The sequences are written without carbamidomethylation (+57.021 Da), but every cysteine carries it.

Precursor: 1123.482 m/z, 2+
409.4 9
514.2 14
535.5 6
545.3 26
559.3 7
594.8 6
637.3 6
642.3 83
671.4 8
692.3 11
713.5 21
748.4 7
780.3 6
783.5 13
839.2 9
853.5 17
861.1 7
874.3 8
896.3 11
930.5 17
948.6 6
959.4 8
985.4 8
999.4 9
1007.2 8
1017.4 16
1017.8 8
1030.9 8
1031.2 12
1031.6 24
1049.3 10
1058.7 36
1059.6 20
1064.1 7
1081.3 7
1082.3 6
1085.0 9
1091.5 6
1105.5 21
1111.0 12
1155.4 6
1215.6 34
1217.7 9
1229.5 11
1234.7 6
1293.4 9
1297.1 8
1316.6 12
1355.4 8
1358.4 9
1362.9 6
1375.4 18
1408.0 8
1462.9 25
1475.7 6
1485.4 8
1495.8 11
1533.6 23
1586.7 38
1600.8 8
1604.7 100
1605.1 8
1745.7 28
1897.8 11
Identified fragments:
1604.7  b17
642.3  y6
1586.7  b17-H2O
1215.6  y12
1745.7  y17
545.3  y5
1533.6  b16
713.5  y7
930.5  y9
853.5  b10-H2O
1017.4  y10
1316.6  b14
1229.5  b13
1897.8  b20
637.3  b8-H2O
Suggested sequence: IGESGGPGESCPTSGCAPPVDSK
Estimated confidence: 99%
Modified residues: only the fixed ones
Protein match: Cellulase (AB1Y20_019699, A0AB34JRP6)
Location: 132-154
Species: Prymnesium parvum
Precursor neutral mass: 2244.949 Da
Order not shown by the fragments: I1-G6, P7-C11, P12-T13, G15-C16, P19-V20, D21-K23

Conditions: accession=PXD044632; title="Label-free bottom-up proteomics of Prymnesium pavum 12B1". The sample is from Prymnesium parvum. The protease used was trypsin. How were the spectra acquired? On Orbitrap Fusion, using CID. Fragment masses are of low resolution, good to about 0.5 m/z.